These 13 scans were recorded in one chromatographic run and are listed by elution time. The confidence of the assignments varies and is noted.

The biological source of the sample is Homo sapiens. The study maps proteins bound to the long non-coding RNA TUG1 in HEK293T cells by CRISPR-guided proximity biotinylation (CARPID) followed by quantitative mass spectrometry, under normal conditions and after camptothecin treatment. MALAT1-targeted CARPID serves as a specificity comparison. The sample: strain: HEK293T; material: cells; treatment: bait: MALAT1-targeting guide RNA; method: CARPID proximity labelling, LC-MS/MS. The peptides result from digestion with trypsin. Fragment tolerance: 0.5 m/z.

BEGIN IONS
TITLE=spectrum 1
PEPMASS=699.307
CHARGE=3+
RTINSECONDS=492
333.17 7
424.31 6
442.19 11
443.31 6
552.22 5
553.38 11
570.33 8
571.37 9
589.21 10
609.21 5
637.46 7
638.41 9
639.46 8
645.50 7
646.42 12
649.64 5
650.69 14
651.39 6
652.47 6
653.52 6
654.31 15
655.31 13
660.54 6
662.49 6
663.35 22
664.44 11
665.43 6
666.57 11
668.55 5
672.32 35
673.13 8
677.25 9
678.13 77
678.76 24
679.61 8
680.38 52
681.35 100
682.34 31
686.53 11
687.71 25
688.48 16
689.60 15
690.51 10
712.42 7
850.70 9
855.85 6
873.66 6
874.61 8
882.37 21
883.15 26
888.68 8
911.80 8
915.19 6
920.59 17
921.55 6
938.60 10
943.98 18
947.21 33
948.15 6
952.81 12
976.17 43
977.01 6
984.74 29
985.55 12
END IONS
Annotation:
y(3)	333.17
y(10)^2	589.21
y(14)^2	855.85
y(15)^2	920.59
y(16)^2	984.74
b(14)^2	882.37
y(6)-18	672.32
b(15)^2 or y(8)	947.21
y(6)-18+i	673.13
Candidate: KQEEQM[+15.9949]ETEQQ[+0.9840]NKDEGK
Confidence: 50%
Competing matches: KQEEQM[+15.9949]ETEQ[+0.9840]QNKDEGK (prob. 35%); KQEEQM[+15.9949]ETEQQN[+0.9840]KDEGK (prob. 5%)

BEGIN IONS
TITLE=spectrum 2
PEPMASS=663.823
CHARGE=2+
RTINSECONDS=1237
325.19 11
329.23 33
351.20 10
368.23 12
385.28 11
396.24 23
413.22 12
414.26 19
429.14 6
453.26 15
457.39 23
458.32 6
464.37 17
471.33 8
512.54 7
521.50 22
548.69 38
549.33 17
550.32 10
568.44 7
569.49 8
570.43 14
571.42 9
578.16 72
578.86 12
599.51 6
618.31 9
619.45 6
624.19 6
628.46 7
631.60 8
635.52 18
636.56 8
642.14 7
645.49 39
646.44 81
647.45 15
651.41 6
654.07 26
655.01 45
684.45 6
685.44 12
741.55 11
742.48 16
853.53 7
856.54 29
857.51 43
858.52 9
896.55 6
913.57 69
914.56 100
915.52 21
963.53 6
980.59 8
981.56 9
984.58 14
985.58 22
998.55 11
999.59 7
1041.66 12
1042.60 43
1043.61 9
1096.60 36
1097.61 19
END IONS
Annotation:
y(3)	329.23
y(4)	457.39
y(5)	570.43
y(6)	685.44
y(7)	742.48
y(8)	857.51
y(9)	914.56
y(10)	985.58
y(11)	1042.60
y(13)^2	635.52
b(5)	413.22
b(11)	998.55
y(9)-18	896.55
b(4)-17	325.19
b(5)-17	396.24
b(6)-17	453.26
b(7)-17	568.44
b(10)-17	853.53
b(11)-18	980.59
b(11)-17	981.56
a(5)	385.28
p-18^2	655.01
y(4)+i	458.32
y(8)+i	858.52
y(9)+i	915.52
b(11)+i	999.59
y(11)+i	1043.61
Candidate: GNLGAGN[+0.9840]GN[+0.9840]LQGPR
Confidence: 30%
Competing matches: GN[+0.9840]LGAGNGN[+0.9840]LQGPR (prob. 20%); GN[+0.9840]LGAGN[+0.9840]GNLQGPR (prob. 15%); GNLGAGN[+0.9840]GNLQ[+0.9840]GPR (prob. 5%)

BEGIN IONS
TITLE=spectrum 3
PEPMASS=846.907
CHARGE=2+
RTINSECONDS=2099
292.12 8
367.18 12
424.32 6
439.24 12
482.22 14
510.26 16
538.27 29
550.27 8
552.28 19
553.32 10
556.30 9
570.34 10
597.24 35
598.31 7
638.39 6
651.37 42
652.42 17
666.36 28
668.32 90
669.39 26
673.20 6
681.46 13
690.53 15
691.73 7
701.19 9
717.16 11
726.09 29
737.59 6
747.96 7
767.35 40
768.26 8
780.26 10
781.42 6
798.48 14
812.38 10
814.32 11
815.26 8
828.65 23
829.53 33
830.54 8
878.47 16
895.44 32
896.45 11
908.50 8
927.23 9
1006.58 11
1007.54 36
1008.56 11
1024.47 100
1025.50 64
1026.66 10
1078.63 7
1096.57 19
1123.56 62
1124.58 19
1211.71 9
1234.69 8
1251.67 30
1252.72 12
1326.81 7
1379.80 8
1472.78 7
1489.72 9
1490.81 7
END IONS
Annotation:
y(3)	367.18
y(4)	482.22
y(5)	597.24
y(6)	668.32
y(7)	767.35
y(8)	895.44
y(9)	1024.47
y(10)	1123.56
y(11)	1251.67
y(12)	1379.80
y(12)^2	690.53
y(13)^2	726.09
b(5)	570.34
b(6)	669.39
b(7)	798.48
b(10)	1096.57
b(11)	1211.71
b(12)	1326.81
b(13)	1489.72
y(8)-17	878.47
y(8)-18^2	439.24
y(12)-18^2	681.46
b(4)-18	424.32
b(5)-18	552.28
b(6)-18	651.37
b(8)-18	908.50
b(9)-18	1007.54
b(10)-18	1078.63
b(13)-17	1472.78
y(5)+i	598.31
y(7)+i	768.26
y(8)+i	896.45
y(10)+i	1124.58
y(11)+i	1252.72
b(13)+i	1490.81
Candidate: ELAQQVQ[+0.9840]QVADDYGK
Confidence: 99%
Competing matches: none close
Intensity explained: 66%; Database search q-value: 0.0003; Order not fixed by the main ion series: E1-L2, G14-K15

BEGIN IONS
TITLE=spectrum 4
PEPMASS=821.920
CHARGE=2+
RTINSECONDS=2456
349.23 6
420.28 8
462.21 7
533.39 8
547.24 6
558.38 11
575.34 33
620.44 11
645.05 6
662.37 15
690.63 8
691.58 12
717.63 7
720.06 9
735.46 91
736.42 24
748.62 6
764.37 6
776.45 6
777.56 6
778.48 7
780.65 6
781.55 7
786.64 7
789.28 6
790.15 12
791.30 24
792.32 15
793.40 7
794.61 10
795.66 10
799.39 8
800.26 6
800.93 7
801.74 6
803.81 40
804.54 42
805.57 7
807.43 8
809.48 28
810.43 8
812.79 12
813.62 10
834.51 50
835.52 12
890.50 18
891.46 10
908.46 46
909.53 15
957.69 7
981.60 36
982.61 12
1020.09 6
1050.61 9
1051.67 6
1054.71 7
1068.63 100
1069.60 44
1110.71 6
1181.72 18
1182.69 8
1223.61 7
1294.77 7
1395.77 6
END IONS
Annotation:
y(3)	349.23
y(4)	420.28
y(5)	533.39
y(6)	620.44
y(7)	735.46
y(8)	834.51
y(9)	981.60
y(10)	1068.63
y(11)	1181.72
y(13)^2	720.06
b(4)	462.21
b(5)	575.34
b(6)	662.37
b(7)	809.48
b(8)	908.46
b(10)	1110.71
b(11)	1223.61
b(12)	1294.77
b(13)	1395.77
y(10)-18	1050.61
b(5)-17	558.38
b(8)-18	890.50
p-18^2	812.79
y(7)+i	736.42
b(7)+i	810.43
y(8)+i	835.52
b(8)+i	909.53
y(9)+i	982.61
y(10)+i	1069.60
y(11)+i	1182.69
Candidate: GFQ[+0.9840]QISFVN[+0.9840]SIATTK
Confidence: 60%
Competing matches: GFQQ[+0.9840]ISFVN[+0.9840]SIATTK (prob. 35%)

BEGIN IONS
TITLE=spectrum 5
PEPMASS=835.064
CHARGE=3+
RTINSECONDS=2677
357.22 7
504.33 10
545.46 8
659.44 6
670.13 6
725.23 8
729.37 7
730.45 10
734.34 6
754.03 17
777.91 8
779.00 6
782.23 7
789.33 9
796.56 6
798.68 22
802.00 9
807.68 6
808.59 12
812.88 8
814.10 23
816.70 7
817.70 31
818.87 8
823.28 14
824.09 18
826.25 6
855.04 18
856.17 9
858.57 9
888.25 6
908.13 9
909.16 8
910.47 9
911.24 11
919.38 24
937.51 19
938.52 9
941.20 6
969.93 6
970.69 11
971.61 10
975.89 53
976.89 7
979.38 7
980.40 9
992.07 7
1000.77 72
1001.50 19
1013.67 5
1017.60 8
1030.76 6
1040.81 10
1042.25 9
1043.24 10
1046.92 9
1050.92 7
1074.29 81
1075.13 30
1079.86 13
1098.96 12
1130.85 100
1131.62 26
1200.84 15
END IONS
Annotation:
y(5)	659.44
y(6)	730.45
y(7)	858.57
y(11)^2	670.13
y(13)^2	798.68
y(14)^2	855.04
y(15)^2	919.38
y(16)^2	1000.77
y(17)^2	1074.29
y(18)^2	1130.85
b(3)	357.22
b(4)	504.33
b(13)^2	823.28
b(16)^2	979.38
b(16)-18^2	970.69
Candidate: NELM[+15.9949]YQLEQDHDLQAILQ[+0.9840]ER
Confidence: 70%
Competing matches: NELM[+15.9949]YQLEQDHDLQ[+0.9840]AILQER (prob. 25%)

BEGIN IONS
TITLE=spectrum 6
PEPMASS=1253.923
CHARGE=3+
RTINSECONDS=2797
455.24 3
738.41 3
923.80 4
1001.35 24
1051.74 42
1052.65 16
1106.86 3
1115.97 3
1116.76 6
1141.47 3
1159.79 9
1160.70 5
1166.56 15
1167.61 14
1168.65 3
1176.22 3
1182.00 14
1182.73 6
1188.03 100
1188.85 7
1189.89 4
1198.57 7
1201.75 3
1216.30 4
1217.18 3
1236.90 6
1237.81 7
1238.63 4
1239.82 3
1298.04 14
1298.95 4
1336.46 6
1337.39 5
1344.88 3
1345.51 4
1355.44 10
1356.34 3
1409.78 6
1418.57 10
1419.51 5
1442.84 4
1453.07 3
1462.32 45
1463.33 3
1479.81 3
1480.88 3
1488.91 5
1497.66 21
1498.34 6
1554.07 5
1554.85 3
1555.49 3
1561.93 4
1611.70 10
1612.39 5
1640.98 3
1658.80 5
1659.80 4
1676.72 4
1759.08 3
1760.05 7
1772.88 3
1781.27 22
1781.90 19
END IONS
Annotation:
y(9)	923.80
y(12)	1166.56
y(13)	1237.81
y(15)	1479.81
y(20)^2	1001.35
y(23)^2	1159.79
y(24)^2	1216.30
y(26)^2	1344.88
y(27)^2	1418.57
y(29)^2	1497.66
y(30)^2	1554.07
y(31)^2	1611.70
y(34)^2	1781.27
y(34)^3	1188.03
b(13)	1442.84
b(15)	1658.80
b(16)	1760.05
b(21)^2	1141.47
b(24)^2	1298.04
b(25)^2	1355.44
b(34)^2	1759.08
y(34)-18^3	1182.00
b(11)-18	1182.73
b(15)-18	1640.98
y(11) or y(21)^2	1051.74
y(12)+i	1167.61
y(13)+i	1238.63
y(15)+i	1480.88
b(15)+i	1659.80
Candidate: AQPLEDLASFQELSQ[+0.9840]TPGHTEELAN[+0.9840]GAADSFTSAPK
Confidence: 80%
Competing matches: none close

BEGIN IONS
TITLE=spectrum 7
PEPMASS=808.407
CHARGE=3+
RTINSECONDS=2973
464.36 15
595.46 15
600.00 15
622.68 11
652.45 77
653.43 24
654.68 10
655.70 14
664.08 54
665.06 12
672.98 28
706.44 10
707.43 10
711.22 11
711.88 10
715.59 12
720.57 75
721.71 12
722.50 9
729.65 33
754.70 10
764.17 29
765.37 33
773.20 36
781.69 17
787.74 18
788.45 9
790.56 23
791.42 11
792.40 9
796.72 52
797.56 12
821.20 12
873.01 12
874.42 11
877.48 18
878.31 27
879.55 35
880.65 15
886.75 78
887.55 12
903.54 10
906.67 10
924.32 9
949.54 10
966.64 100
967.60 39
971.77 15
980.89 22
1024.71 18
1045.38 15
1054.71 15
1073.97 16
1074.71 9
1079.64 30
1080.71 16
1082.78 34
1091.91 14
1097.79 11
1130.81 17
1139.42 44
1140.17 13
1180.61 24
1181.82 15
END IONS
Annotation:
y(4)	464.36
y(5)	595.46
y(6)	652.45
y(7)	765.37
y(8)	879.55
y(9)	966.64
y(10)	1079.64
y(11)	1180.61
y(20)^2	1091.91
b(11)^2	622.68
b(12)^2	672.98
b(13)^2	729.65
b(14)^2	773.20
b(16)^2	886.75
b(20)^2	1082.78
b(21)^2	1139.42
y(9)-17	949.54
b(13)-18^2	720.57
b(12)-18^2 or y(12)^2	664.08
y(6)+i	653.43
y(8)+i	880.65
y(9)+i	967.60
y(10)+i	1080.71
Candidate: LQPHEFQ[+0.9840]GGTFTISNLGMFGIK
Confidence: 50%
Competing matches: LQ[+0.9840]PHEFQGGTFTISNLGMFGIK (prob. 30%)

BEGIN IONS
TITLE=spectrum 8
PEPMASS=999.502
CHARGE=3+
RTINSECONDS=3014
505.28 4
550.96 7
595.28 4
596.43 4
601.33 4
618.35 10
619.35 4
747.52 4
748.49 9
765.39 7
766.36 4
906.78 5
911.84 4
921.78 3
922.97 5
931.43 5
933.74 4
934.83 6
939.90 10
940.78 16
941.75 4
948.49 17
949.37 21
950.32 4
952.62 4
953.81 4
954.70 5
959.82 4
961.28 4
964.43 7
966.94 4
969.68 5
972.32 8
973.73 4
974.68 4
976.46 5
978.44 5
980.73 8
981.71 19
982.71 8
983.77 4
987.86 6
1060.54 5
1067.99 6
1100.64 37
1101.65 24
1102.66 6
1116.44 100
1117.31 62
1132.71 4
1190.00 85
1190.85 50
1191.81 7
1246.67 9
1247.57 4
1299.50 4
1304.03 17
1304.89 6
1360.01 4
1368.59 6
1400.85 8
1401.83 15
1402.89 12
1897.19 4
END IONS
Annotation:
y(10)	1100.64
y(10)^2	550.96
y(17)^2	940.78
y(20)^2	1067.99
y(21)^2	1116.44
y(22)^2	1190.00
y(23)^2	1246.67
y(24)^2	1304.03
b(4)	505.28
b(5)	618.35
b(6)	765.39
b(17)^2	949.37
b(5)-17	601.33
b(6)-18	747.52
b(6)-17	748.49
b(5)+i	619.35
b(6)+i	766.36
y(10)+i	1101.65
Candidate: NFQN[+0.9840]IFPPSATLHLSN[+0.9840]IPPSVSEEDLK
Confidence: 35%
Competing matches: NFQ[+0.9840]NIFPPSATLHLSN[+0.9840]IPPSVSEEDLK (prob. 35%); N[+0.9840]FQNIFPPSATLHLSN[+0.9840]IPPSVSEEDLK (prob. 20%)

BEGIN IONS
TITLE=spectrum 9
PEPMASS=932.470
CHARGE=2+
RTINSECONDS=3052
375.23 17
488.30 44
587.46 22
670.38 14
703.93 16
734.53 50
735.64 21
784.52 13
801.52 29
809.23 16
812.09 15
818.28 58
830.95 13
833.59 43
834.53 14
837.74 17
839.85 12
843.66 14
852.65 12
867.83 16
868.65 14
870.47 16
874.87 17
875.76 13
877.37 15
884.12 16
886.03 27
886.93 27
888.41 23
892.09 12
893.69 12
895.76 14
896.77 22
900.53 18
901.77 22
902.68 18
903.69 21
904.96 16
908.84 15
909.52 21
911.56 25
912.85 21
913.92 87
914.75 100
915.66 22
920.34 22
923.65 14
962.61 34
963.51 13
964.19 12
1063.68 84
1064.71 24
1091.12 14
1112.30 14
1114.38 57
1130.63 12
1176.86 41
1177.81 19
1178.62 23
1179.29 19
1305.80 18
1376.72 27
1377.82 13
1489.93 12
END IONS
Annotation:
y(3)	375.23
y(4)	488.30
y(5)	587.46
y(6)	734.53
y(7)	833.59
y(8)	962.61
y(9)	1063.68
y(10)	1176.86
y(11)	1305.80
b(7)	801.52
b(10)	1130.63
b(12)	1376.72
b(13)	1489.93
b(6)-18	670.38
b(7)-17	784.52
p-18^2	923.65
y(6)+i	735.64
y(7)+i	834.53
y(8)+i	963.51
y(9)+i	1064.71
y(10)+i	1177.81
b(12)+i	1377.82
Candidate: TEAEQQ[+0.9840]ITEVFVLAER
Confidence: 80%
Competing matches: TEAEQ[+0.9840]QITEVFVLAER (prob. 20%)

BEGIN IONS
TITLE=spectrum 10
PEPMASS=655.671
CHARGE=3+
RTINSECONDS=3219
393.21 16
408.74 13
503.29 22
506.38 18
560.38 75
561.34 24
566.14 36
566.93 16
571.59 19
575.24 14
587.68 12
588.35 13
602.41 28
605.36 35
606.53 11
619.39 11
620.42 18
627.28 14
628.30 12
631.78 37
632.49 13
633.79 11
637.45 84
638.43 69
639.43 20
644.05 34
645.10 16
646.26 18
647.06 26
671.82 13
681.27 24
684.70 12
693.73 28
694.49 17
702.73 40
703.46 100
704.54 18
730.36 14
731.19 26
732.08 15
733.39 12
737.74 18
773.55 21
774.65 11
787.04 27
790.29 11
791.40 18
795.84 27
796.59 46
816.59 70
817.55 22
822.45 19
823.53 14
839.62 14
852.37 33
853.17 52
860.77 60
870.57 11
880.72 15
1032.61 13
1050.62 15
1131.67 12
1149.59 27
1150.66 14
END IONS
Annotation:
y(5)	602.41
y(6)	703.46
y(7)	816.59
y(14)^2	730.36
y(16)^2	860.77
b(3)	393.21
b(4)	506.38
b(5)	605.36
b(7)	791.40
b(11)	1149.59
b(11)^2	575.24
b(12)^2	631.78
b(16)^2	852.37
y(15)^2 or b(15)-18^2	787.04
b(5)+i	606.53
y(6)+i	704.54
y(7)+i	817.55
b(11)+i	1150.66
Candidate: NMFLVGEGDSVITQVLN[+0.9840]K
Confidence: 50%
Competing matches: NMFLVGEGDSVITQ[+0.9840]VLNK (prob. 45%)

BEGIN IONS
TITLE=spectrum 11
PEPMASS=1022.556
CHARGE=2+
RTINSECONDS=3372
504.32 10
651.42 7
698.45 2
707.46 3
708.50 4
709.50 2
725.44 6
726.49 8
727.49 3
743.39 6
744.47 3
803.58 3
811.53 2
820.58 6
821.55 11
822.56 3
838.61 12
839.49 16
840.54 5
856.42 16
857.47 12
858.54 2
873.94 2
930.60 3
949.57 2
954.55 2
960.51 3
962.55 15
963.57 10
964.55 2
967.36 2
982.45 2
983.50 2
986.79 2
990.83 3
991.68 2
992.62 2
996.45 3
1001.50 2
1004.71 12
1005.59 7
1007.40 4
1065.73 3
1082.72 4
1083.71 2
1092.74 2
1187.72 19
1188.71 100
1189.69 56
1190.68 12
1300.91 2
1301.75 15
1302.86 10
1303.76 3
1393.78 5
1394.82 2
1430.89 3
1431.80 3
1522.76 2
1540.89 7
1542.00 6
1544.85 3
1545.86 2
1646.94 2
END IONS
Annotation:
y(4)	504.32
y(5)	651.42
y(8)	962.55
y(10)	1188.71
y(11)	1301.75
y(12)	1430.89
y(13)	1544.85
y(16)^2	930.60
b(7)	743.39
b(8)	856.42
b(10)	1082.72
b(13)	1393.78
b(14)	1540.89
b(7)-18	725.44
b(7)-17	726.49
b(8)-18	838.61
b(8)-17	839.49
b(14)-18	1522.76
b(7)-17+i	727.49
b(7)+i	744.47
b(8)-17+i	840.54
y(8)+i	963.57
b(10)+i	1083.71
y(10)+i	1189.69
y(11)+i	1302.86
b(13)+i	1394.82
y(12)+i	1431.80
b(14)+i	1542.00
y(13)+i	1545.86
Candidate: ALLTTNQ[+0.9840]LPQ[+0.9840]PDVFPLFK
Confidence: 85%
Competing matches: ALLTTN[+0.9840]QLPQ[+0.9840]PDVFPLFK (prob. 15%)
Intensity explained: 69%; Order not fixed by the main ion series: A1-L2, L3-T5, P9-Q10, P11-V13, P15-K18

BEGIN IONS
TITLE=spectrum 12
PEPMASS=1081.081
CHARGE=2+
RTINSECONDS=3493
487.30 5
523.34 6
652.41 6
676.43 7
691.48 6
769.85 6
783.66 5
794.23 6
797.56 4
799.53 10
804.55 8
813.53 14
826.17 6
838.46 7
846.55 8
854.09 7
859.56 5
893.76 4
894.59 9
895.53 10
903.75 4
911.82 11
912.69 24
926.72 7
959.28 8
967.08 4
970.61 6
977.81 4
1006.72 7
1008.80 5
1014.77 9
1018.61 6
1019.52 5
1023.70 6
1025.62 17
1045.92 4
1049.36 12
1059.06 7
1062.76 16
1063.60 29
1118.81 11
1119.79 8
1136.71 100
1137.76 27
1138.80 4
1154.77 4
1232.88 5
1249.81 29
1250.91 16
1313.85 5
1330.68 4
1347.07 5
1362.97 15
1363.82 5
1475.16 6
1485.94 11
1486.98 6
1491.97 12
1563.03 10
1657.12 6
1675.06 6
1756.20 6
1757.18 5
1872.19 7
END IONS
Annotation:
y(7)	676.43
y(8)	813.53
y(9)	926.72
y(11)	1136.71
y(12)	1249.81
y(13)	1362.97
y(14)	1491.97
y(15)	1563.03
y(18)^2	959.28
y(19)^2	1023.70
b(7)	799.53
b(8)	912.69
b(9)	1025.62
b(13)	1485.94
b(15)	1657.12
b(16)	1756.20
y(5)-18	487.30
y(11)-18	1118.81
y(12)-17	1232.88
y(19)-18^2	1014.77
b(6)-18	652.41
b(8)-18	894.59
b(8)-17	895.53
b(9)-17	1008.80
y(11)+i	1137.76
y(12)+i	1250.91
y(13)+i	1363.82
b(13)+i	1486.98
b(16)+i	1757.18
Candidate: DEQILAQ[+0.9840]LLPLLHGNVN[+0.9840]GSK
Confidence: 70%
Competing matches: DEQ[+0.9840]ILAQLLPLLHGNVN[+0.9840]GSK (prob. 15%); DEQILAQ[+0.9840]LLPLLHGN[+0.9840]VNGSK (prob. 10%)

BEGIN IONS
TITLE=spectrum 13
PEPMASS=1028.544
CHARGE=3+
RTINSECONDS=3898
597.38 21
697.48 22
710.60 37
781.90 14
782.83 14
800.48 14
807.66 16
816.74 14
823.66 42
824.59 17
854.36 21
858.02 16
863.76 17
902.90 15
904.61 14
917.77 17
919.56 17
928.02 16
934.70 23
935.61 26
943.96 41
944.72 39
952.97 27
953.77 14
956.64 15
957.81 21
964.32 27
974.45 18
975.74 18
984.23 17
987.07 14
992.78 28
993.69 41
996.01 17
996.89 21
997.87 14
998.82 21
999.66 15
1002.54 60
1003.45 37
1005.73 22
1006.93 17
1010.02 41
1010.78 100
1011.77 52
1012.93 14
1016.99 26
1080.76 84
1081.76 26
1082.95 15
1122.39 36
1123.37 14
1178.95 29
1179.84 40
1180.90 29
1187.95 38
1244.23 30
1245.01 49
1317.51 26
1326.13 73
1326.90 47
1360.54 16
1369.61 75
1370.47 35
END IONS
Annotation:
y(5)	597.38
y(6)	710.60
y(7)	823.66
y(10)	1080.76
y(11)	1179.84
b(15)^2	781.90
b(18)^2	917.77
b(19)^2	952.97
b(20)^2	1002.54
b(24)^2	1187.95
b(25)^2	1244.23
b(26)^2	1326.13
b(27)^2	1369.61
y(9)-18	1005.73
b(24)-18^2	1178.95
y(7)+i	824.59
y(9)-18+i	1006.93
y(10)+i	1081.76
y(11)+i	1180.90
Candidate: KSEAVGM[+15.9949]SNQ[+0.9840]TDLLALGTAVGSILLYSTVK
Confidence: 45%
Competing matches: KSEAVGM[+15.9949]SN[+0.9840]QTDLLALGTAVGSILLYSTVK (prob. 35%)